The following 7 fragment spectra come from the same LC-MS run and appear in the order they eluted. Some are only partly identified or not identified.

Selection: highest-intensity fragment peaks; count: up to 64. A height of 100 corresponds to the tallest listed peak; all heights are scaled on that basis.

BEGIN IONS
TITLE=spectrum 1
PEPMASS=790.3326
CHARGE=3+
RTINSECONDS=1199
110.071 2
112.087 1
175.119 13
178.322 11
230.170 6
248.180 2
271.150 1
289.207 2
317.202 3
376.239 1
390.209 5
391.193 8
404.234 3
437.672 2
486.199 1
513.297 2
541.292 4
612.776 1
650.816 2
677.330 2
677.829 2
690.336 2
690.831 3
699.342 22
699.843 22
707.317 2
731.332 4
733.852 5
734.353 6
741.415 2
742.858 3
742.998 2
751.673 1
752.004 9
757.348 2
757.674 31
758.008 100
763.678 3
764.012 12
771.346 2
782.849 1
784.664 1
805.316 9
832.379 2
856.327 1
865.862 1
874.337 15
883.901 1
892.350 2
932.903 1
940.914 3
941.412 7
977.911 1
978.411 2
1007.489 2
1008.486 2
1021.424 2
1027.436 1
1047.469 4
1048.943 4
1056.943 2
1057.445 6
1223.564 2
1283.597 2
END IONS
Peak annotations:
| m/z | ion |
|---|---|
| 175.119 | y1 +R |
| 391.193 | y3 +TN[Deamidated] |
| 731.332 | y6 +PQD |
| 832.379 | y7 +T |
| 317.202 | b1 +[TMT6plex]-S |
| 404.234 | b2 +S |
| 541.292 | b3 +H |
| 271.150 | b3^2+ |
| 805.316 | b5 +C[Methylthio]D |
| 892.350 | b6 +S |
| 690.336 | y12-H3PO4^2+ |
| 733.852 | y13-H3PO4^2+ |
| 865.862 | y15-H3PO4^2+ |
| 977.911 | y17-H3PO4^2+ |
| 874.337 | b6-H2O |
| 437.672 | b6-H2O^2+ |
| 486.199 | b7-H2O^2+ |
| 612.776 | b9-H2O^2+ |
| 940.914 | b15-H3PO4^2+ |
| 1048.943 | b17-H3PO4^2+ |
| 289.207 | a1 |
| 376.239 | a2 |
| 513.297 | a3 |
| 757.674 | p-H3PO4^3+ |
| 784.664 | p-NH3^3+ |
| 110.071 | Imm-H |
| 112.087 | Imm-R-NH3 |
| 230.170 | cleaved tag |
| 734.353 | y13-H3PO4^2+ isotope |
| 978.411 | y17-H3PO4^2+ isotope |
Proposed peptide: [TMT6plex]-SSHC[Methylthio]DSPPRS[Phospho]QTPQDTN[Deamidated]R
Confidence in the match: low
Lower-ranked matches: none

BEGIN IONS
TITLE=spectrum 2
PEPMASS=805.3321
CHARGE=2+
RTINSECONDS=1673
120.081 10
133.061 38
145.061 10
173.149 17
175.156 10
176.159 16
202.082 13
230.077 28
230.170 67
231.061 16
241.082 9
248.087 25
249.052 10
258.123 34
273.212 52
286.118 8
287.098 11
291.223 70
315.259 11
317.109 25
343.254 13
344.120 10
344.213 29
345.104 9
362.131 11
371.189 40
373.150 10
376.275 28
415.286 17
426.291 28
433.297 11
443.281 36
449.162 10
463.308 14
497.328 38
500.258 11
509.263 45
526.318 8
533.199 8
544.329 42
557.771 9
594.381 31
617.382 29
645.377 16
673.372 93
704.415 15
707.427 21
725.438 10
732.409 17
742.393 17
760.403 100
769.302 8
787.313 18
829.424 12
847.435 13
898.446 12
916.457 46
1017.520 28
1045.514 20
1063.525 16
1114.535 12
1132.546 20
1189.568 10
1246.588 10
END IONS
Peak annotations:
| m/z | ion |
|---|---|
| 133.061 | y1 +N |
| 248.087 | y2 +D |
| 362.131 | y4 +GG |
| 449.162 | y5 +S |
| 344.213 | b1 +[TMT6plex]-N |
| 443.281 | b2 +V |
| 544.329 | b3 +T |
| 673.372 | b4 +E |
| 760.403 | b5 +S |
| 847.435 | b6 +S |
| 230.077 | y2-H2O |
| 231.061 | y2-NH3 |
| 287.098 | y3-H2O |
| 344.120 | y4-H2O |
| 345.104 | y4-NH3 |
| 526.318 | b3-H2O |
| 742.393 | b5-H2O |
| 829.424 | b6-H2O |
| 916.457 | b7-H3PO4 |
| 1063.525 | b8-H3PO4 |
| 415.286 | a2 |
| 645.377 | a4 |
| 732.409 | a5 |
| 145.061 | SG internal |
| 202.082 | SGG internal |
| 317.109 | SGGD internal |
| 120.081 | Imm-F |
| 230.170 | cleaved tag |
Proposed peptide: [TMT6plex]-NVTESSS[Phospho]FSGGDN
Confidence in the match: high
Lower-ranked matches: none

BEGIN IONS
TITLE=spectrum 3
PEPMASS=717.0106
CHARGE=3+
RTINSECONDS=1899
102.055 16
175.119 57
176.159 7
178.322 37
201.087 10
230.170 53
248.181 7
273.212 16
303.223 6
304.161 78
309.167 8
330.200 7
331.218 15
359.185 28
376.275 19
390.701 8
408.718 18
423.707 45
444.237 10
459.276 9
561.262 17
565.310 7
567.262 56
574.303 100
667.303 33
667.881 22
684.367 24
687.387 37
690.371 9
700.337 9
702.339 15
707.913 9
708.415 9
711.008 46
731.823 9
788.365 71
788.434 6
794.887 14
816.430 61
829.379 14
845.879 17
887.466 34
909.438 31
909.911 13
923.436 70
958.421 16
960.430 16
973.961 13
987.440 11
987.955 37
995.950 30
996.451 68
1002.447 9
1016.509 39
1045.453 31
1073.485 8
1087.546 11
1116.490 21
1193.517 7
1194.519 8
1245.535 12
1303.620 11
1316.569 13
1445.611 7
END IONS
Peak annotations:
| m/z | ion |
|---|---|
| 175.119 | y1 +R |
| 304.161 | y2 +E |
| 561.262 | y4 +QQ[Deamidated] |
| 359.185 | y5^2+ +R |
| 423.707 | y6^2+ +E |
| 567.262 | y9^2+ +ASE |
| 667.303 | y11^2+ +AE |
| 731.823 | y12^2+ +E |
| 788.365 | y13^2+ +I |
| 845.879 | y14^2+ +D |
| 909.911 | y15^2+ +Q |
| 331.218 | b1 +[TMT6plex]-T |
| 459.276 | b2 +Q |
| 574.303 | b3 +D |
| 687.387 | b4 +I |
| 816.430 | b5 +E |
| 887.466 | b6 +A |
| 1016.509 | b7 +E |
| 1087.546 | b8 +A |
| 1303.620 | b10 +SE |
| 794.887 | b12^2+ +ER |
| 923.436 | b14^2+ +QQ[Deamidated] |
| 987.955 | b15^2+ +E |
| 700.337 | y5-NH3 |
| 829.379 | y6-NH3 |
| 958.421 | y7-NH3 |
| 1045.453 | y8-NH3 |
| 1116.490 | y9-NH3 |
| 1245.535 | y10-NH3 |
| 1316.569 | y11-NH3 |
| 1445.611 | y12-NH3 |
| 303.223 | a1 |
| 788.434 | a5 |
| 711.008 | p-H2O^3+ |
| 201.087 | EA internal |
| 102.055 | Imm-E |
| 230.170 | cleaved tag |
Proposed peptide: [TMT6plex]-TQDIEAEASEERQQ[Deamidated]ER
Confidence in the match: moderate
Lower-ranked matches: [TMT6plex]-TQDIEAEASEERQ[Deamidated]QER (very low)

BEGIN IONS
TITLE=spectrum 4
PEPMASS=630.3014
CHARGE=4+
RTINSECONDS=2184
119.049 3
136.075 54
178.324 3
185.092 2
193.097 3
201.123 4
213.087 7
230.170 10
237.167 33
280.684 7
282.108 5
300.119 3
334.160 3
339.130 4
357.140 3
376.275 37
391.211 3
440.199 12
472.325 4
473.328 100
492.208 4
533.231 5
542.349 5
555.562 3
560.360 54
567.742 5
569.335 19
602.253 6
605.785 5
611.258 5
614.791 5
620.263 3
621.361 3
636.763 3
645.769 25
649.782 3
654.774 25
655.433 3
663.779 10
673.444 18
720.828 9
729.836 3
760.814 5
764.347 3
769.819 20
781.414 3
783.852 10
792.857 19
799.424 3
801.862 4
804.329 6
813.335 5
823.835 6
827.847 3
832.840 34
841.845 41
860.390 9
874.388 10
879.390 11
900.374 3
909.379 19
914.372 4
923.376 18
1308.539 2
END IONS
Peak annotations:
| m/z | ion |
|---|---|
| 376.275 | y1 +K[TMT6plex] |
| 473.328 | y2 +P |
| 237.167 | y2^2+ |
| 560.360 | y3 +S |
| 280.684 | y3^2+ |
| 673.444 | y4 +L |
| 860.390 | y14^2+ |
| 799.424 | b5 |
| 620.263 | b9^2+ |
| 663.779 | b10^2+ +S |
| 769.819 | b12^2+ +PD |
| 813.335 | b13^2+ +S |
| 841.845 | b14^2+ +G |
| 923.376 | b15^2+ +Y |
| 542.349 | y3-H2O |
| 655.433 | y4-H2O |
| 909.379 | y15-NH3^2+ |
| 569.335 | b3-H2O |
| 781.414 | b5-H2O |
| 391.211 | b5-H2O^2+ |
| 567.742 | b8-H2O^2+ |
| 611.258 | b9-H2O^2+ |
| 1308.539 | b10-H2O |
| 614.791 | b10-H3PO4^2+ |
| 654.774 | b10-H2O^2+ |
| 720.828 | b12-H3PO4^2+ |
| 760.814 | b12-H2O^2+ |
| 764.347 | b13-H3PO4^2+ |
| 804.329 | b13-H2O^2+ |
| 792.857 | b14-H3PO4^2+ |
| 832.840 | b14-H2O^2+ |
| 874.388 | b15-H3PO4^2+ |
| 914.372 | b15-H2O^2+ |
| 185.092 | SP internal |
| 201.123 | LS internal |
| 213.087 | PN[Deamidated] internal |
| 282.108 | SPN[Deamidated]-H2O internal |
| 300.119 | SPN[Deamidated] internal |
| 357.140 | SPN[Deamidated]G internal |
| 136.075 | Imm-Y |
| 230.170 | cleaved tag |
Proposed peptide: [TMT6plex]-NRSPN[Deamidated]GES[Phospho]SSPDSGYLSPK[TMT6plex]
Confidence in the match: moderate
Lower-ranked matches: none

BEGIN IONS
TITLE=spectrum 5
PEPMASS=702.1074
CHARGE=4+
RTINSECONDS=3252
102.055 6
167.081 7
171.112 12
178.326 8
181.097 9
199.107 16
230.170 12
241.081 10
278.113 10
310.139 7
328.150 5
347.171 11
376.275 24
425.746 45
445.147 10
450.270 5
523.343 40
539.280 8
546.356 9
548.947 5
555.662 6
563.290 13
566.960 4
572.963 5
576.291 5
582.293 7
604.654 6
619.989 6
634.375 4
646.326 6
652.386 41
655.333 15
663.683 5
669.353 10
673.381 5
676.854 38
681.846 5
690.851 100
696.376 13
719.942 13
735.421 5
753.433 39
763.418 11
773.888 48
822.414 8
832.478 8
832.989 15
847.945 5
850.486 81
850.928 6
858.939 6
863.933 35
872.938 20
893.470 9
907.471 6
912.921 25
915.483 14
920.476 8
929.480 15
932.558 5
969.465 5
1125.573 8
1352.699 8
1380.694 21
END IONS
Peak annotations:
| m/z | ion |
|---|---|
| 376.275 | y1 +K[TMT6plex] |
| 523.343 | y2 +F |
| 673.381 | b4 |
| 1125.573 | b8 |
| 563.290 | b8^2+ |
| 655.333 | b10^2+ +PS |
| 1380.694 | b11 +A |
| 690.851 | b11^2+ |
| 634.375 | y3-NH3 |
| 735.421 | y4-NH3 |
| 832.478 | y5-NH3 |
| 646.326 | b10-H2O^2+ |
| 681.846 | b11-H2O^2+ |
| 773.888 | b13-H3PO4^2+ |
| 822.414 | b14-H3PO4^2+ |
| 872.938 | b15-H3PO4^2+ |
| 912.921 | b15-H2O^2+ |
| 929.480 | b16-H3PO4^2+ |
| 1352.699 | a11 |
| 102.055 | Imm-E |
| 230.170 | cleaved tag |
Proposed peptide: [TMT6plex]-EASRPPEEPSAPS[Phospho]PTLPTQFK[TMT6plex] with an M+1 precursor
Confidence in the match: high
Lower-ranked matches: none

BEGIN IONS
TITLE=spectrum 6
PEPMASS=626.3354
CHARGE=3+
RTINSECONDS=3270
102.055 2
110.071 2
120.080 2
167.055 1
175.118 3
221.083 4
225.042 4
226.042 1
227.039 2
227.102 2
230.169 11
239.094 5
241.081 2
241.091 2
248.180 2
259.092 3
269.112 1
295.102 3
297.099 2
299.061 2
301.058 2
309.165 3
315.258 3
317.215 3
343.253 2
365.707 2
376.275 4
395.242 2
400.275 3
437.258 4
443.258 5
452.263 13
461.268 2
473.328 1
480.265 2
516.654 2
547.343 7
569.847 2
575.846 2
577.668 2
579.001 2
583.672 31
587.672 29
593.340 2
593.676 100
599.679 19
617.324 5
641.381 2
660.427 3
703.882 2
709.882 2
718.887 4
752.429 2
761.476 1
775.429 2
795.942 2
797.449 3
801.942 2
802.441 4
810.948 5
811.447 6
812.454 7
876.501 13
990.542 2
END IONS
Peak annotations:
| m/z | ion |
|---|---|
| 175.118 | y1 +R |
| 317.215 | y3^2+ +K[TMT6plex]T |
| 343.253 | b1 +[TMT6plex]-L |
| 400.275 | b2 +G |
| 547.343 | b3 +F |
| 660.427 | b4 +I |
| 761.476 | b5 +T |
| 876.501 | b6 +N[Deamidated] |
| 990.542 | b7 +N |
| 395.242 | y5-H3PO4^2+ |
| 452.263 | y6-H3PO4^2+ |
| 718.887 | y11-H3PO4^2+ |
| 752.429 | b10-H3PO4^2+ |
| 315.258 | a1 |
| 593.676 | p-H3PO4^3+ |
| 120.080 | Imm-F |
| 230.169 | cleaved tag |
Proposed peptide: [TMT6plex]-LGFITN[Deamidated]NS[Phospho]SK[TMT6plex]TR
Confidence in the match: high
Lower-ranked matches: none

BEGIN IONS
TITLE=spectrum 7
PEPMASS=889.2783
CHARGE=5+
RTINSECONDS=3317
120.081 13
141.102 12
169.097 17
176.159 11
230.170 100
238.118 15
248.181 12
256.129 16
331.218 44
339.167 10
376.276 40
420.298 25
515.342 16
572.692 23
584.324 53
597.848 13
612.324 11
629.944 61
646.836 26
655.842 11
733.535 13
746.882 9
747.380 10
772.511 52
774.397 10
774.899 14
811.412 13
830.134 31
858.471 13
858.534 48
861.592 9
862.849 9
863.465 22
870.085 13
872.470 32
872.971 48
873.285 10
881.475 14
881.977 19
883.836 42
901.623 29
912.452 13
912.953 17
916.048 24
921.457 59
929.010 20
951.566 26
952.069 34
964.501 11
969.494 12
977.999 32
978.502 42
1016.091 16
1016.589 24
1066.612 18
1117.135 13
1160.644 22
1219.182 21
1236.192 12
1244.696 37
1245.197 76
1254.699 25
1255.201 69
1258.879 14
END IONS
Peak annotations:
| m/z | ion |
|---|---|
| 376.276 | y1 +K[TMT6plex] |
| 733.535 | y2 +K[TMT6plex] |
| 901.623 | y4 +PA |
| 1258.879 | y5 +K[TMT6plex] |
| 629.944 | y5^2+ |
| 420.298 | y5^3+ |
| 772.511 | y8^2+ +GLN[Deamidated] |
| 515.342 | y8^3+ |
| 858.534 | y10^2+ +GD |
| 572.692 | y10^3+ |
| 916.048 | y11^2+ +D |
| 951.566 | y12^2+ +A |
| 1016.091 | y13^2+ +E |
| 1066.612 | y14^2+ +T |
| 1117.135 | y15^2+ +T |
| 1160.644 | y16^2+ +S |
| 1244.696 | y18^2+ +PA |
| 830.134 | y18^3+ |
| 331.218 | b1 +[TMT6plex]-T |
| 612.324 | b7^2+ |
| 655.842 | b8^2+ +S |
| 921.457 | b13^2+ |
| 977.999 | b14^2+ +I |
| 1236.192 | y18-NH3^2+ |
| 584.324 | b4-H3PO4 |
| 646.836 | b8-H2O^2+ |
| 774.397 | b11-H2O^2+ |
| 872.470 | b13-H3PO4^2+ |
| 912.452 | b13-H2O^2+ |
| 912.953 | b13-NH3^2+ |
| 929.010 | b14-H3PO4^2+ |
| 969.494 | b14-NH3^2+ |
| 141.102 | PA-CO internal |
| 169.097 | PA internal |
| 238.118 | SPA-H2O internal |
| 256.129 | SPA internal |
| 120.081 | Imm-F |
| 230.170 | cleaved tag |
| 774.899 | b11-H2O^2+ isotope |
| 872.971 | b13-H3PO4^2+ isotope |
| 952.069 | y12^2+ isotope |
| 978.502 | b14^2+ isotope |
| 1016.589 | y13^2+ isotope |
| 1245.197 | y18^2+ isotope |
Proposed peptide: [TMT6plex]-TPSS[Phospho]PSK[TMT6plex]SPASFEIPASTTEADGDGLN[Deamidated]K[TMT6plex]PAK[TMT6plex]K[TMT6plex]
Confidence in the match: high
Lower-ranked matches: none

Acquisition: The sample material stems from Mus musculus. Tissue proteins extracted, trypsin digested, TMT 10-plex labeled and pooled; acetyl-lysine immunoaffinity enrichment, then TiO2 phosphopeptide enrichment of flow-through; 2D nanoLC-MS/MS on Dionex UltiMate 3000 with Orbitrap Fusion Lumos, MS2 quantification. The sample: strain: C57BL/6J; material: quadriceps muscle; extract: TiO2 phosphopeptide enrichment (acetyl-lysine flow-through); sex: female; mixed groups: young, aged, aged + Corylin, pooled reference. The proteins had been digested by trypsin. Instrument of acquisition: Orbitrap Fusion Lumos.